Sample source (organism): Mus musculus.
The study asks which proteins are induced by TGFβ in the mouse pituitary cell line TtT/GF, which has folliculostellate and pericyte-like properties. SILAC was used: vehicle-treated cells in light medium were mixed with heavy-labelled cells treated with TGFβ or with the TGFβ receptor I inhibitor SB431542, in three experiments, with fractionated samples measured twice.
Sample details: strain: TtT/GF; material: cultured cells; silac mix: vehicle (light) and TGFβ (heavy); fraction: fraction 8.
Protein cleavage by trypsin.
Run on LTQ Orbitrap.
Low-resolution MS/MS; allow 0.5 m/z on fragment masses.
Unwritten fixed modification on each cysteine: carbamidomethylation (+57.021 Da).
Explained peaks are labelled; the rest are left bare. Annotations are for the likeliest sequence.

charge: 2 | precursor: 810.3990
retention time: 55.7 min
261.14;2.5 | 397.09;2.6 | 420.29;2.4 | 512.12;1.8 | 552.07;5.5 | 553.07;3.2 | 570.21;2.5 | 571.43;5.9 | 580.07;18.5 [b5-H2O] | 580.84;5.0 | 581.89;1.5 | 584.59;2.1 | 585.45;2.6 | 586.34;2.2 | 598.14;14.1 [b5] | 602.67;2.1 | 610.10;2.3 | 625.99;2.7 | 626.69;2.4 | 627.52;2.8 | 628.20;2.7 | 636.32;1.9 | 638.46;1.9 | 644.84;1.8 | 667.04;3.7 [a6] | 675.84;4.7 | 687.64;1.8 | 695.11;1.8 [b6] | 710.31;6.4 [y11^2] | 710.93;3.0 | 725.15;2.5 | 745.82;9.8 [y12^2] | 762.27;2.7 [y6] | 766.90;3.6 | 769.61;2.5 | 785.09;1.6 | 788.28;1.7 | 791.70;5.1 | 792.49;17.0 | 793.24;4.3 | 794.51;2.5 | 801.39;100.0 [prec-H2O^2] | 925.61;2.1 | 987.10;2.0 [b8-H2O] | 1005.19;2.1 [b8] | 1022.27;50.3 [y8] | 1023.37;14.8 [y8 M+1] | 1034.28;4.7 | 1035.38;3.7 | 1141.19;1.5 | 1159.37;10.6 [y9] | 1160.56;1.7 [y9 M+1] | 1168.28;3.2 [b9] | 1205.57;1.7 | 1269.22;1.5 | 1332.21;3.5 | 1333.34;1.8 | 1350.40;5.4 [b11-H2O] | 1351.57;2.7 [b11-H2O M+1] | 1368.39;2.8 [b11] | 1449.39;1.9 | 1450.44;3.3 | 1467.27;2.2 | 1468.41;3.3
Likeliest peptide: EAMEHPYFYTVVK(+6.02)
Reliability: 99%
Modifications: a heavy SILAC label on K13
Elemental formula: C70[13C]6H108N16O21S
Calculated mass: 1618.7797 Da
Precursor error: +2.3 ppm
Matched intensity: 64%
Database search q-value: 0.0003
Organism: Mus musculus
Measured neutral mass: 1618.783 Da